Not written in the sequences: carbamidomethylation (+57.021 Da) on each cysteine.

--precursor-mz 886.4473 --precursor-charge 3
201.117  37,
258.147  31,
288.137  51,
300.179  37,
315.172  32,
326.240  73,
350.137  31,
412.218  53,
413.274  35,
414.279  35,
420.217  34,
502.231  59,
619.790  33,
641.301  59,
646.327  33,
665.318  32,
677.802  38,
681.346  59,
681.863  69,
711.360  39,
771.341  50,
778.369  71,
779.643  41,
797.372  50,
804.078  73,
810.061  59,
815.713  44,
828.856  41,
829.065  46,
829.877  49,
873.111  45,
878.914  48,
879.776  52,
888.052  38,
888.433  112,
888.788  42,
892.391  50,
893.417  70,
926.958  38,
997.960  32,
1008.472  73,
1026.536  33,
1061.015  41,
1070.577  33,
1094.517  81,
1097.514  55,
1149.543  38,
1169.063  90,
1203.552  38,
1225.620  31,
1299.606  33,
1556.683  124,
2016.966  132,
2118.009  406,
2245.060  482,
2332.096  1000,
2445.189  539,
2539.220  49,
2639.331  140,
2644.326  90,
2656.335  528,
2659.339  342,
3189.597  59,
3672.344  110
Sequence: VLLSGATFLVTFGDSEKPETMVCR
ID confidence: 0.90
Chemical formula: C117H189N29O37S2; Calculated monoisotopic mass: 2656.3241 Da; Mass error: -1.5 ppm; Cleavages seen: 8 of 23; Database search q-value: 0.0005; Source protein: Zinc finger FYVE domain-containing protein 21 (Zfyve21, Q8VCM3); Protein positions: 116-139; Precursor neutral mass: 2656.320 Da; Order not fixed by the main ion series: V1-L2, A6-T7, F8-V10, T11-S15, E16-K17, P18-R24
What each peak is: b3 at 326.240, b4 at 413.274, y8-17^2 at 502.231, y14^2 at 828.856, y7 at 892.391, y17^2 at 1008.472, y19^2 at 1094.517, y9 at 1149.543, y20 at 2245.060, y21 at 2332.096, y22 at 2445.189

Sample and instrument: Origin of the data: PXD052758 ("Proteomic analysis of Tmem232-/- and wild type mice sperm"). The sample material stems from Mus musculus. Sample details: material: sperm from caudal epididymis; time: 8 weeks old; multiplexed genotypes: Tmem232 knockout and wild type. The protease used was trypsin. Acquisition instrument: timsTOF Pro. Peaks come from MaxQuant's processed lists, in which most multiply charged fragments are given as 1+.